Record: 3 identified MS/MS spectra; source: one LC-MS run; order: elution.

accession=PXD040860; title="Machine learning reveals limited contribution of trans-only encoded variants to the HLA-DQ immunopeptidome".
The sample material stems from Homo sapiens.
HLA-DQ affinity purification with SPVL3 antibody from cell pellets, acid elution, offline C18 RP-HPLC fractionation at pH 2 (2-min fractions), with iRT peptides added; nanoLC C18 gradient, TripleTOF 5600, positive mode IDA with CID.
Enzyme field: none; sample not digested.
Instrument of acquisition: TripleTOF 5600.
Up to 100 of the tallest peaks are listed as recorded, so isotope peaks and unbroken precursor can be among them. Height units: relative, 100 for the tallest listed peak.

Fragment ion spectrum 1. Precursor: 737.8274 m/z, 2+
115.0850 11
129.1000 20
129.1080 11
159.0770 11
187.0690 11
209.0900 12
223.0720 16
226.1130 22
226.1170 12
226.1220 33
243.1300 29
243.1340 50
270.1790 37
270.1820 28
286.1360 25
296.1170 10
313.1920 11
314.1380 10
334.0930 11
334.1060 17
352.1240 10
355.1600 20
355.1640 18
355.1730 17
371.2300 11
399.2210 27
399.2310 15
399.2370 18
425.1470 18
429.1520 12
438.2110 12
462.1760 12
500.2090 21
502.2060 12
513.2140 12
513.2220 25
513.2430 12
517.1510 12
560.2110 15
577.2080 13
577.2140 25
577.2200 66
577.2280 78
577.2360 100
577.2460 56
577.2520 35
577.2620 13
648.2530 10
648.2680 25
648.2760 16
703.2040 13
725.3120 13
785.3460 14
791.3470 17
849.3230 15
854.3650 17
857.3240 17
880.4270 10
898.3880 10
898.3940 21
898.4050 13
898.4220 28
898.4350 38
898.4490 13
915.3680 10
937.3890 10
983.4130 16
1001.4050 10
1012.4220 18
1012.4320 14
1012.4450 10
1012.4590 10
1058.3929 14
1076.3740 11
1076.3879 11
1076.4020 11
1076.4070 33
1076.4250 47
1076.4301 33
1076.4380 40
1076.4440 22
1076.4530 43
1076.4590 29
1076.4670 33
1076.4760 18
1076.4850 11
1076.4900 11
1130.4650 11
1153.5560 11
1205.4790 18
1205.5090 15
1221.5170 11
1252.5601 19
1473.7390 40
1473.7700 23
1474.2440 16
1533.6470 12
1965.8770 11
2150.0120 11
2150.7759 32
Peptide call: GVIEPDTDAPQEM[Oxidation]G
Confidence: 90%
Elemental formula: C60H95N15O26S | Calculated mass: 1473.6293 Da | Mass error: +7.4 ppm
Matched peaks:
129.1000 a2
159.0770 y2-CH4SO
223.0720 y2
270.1820 b3
334.1060 y3-H2O
352.1240 y3
371.2300 a4
399.2210 b4
462.1760 y4-H2O
560.2110 y5-NH3
577.2280 y5
648.2680 y6
880.4270 b9-H2O
898.4220 b9
915.3680 y9-CH4SO
1012.4220 y10-CH4SO
1058.3929 y10-H2O
1076.4250 y10
1205.4790 y11
1252.5601 b12

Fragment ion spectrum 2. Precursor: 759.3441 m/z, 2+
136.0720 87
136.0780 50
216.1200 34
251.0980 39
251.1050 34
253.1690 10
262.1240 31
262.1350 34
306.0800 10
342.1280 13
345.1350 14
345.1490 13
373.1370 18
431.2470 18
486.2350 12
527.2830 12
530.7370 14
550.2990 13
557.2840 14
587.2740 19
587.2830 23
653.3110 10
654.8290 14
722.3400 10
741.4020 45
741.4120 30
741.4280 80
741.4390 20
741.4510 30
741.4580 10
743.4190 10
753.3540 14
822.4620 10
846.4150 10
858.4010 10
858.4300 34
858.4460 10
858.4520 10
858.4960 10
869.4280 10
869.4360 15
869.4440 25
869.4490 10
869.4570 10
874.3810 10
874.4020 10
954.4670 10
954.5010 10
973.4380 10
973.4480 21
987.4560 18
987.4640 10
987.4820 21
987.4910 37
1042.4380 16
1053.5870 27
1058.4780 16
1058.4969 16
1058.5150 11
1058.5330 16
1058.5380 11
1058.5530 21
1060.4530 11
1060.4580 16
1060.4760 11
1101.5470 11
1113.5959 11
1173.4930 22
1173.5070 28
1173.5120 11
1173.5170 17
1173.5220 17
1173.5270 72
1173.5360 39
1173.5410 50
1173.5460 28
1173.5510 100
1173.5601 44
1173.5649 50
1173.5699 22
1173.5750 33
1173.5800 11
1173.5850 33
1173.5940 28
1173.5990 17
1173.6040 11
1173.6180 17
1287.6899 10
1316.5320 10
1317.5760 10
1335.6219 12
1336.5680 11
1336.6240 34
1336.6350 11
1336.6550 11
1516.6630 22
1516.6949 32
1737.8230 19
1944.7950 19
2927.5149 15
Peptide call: ISGLRSEDEADYY
Confidence: 90%
Elemental formula: C65H96N16O26 | Calculated mass: 1516.6682 Da | Mass error: +3.6 ppm | From protein: Immunoglobulin lambda variable 1-47 (IGLV1-47, P01700)
Matched peaks:
136.0780 Imm-Y
345.1490 y2
587.2740 b11++
743.4190 b7
858.4300 b8
987.4820 b9
1058.5150 b10
1173.5360 b11
1317.5760 y11
1336.6240 b12

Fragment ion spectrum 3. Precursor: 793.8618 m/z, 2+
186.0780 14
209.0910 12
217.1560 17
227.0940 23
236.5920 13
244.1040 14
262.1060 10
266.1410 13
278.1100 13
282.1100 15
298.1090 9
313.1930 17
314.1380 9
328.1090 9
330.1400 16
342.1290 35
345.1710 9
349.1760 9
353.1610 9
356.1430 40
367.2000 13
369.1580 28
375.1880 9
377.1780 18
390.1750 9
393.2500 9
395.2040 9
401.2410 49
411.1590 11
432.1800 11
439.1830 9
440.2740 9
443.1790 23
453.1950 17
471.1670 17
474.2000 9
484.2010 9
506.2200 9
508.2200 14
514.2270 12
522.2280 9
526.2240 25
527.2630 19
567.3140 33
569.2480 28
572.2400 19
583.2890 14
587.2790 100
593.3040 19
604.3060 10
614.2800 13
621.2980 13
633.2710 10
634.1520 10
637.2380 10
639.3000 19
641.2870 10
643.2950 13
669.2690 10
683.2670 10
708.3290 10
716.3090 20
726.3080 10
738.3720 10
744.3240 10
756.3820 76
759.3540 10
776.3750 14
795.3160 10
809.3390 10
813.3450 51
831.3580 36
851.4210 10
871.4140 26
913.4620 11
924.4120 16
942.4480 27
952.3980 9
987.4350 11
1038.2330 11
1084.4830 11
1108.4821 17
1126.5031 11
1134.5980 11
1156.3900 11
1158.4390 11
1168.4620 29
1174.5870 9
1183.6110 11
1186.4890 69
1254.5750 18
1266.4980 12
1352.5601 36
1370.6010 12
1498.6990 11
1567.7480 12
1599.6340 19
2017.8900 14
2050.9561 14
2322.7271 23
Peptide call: DEPTTATDPEEPSVV
Confidence: 90%
Elemental formula: C66H103N15O30 | Calculated mass: 1585.6995 Da | Mass error: +6.0 ppm | From protein: NEDD4-like E3 ubiquitin-protein ligase WWP2 (WWP2, O00308)
Matched peaks:
217.1560 y2
314.1380 a3
342.1290 b3
356.1430 int PEE
375.1880 int TTAT
401.2410 y4
443.1790 b4
453.1950 int PEEP
526.2240 b5-H2O
587.2790 int PTTATD
639.3000 int PEEPSV
716.3090 b7
738.3720 y7-H2O
756.3820 y7
813.3450 b8-H2O
831.3580 b8
871.4140 y8
1126.5031 y11-H2O
1168.4620 b11-H2O
1186.4890 b11
1352.5601 b13-H2O
1370.6010 b13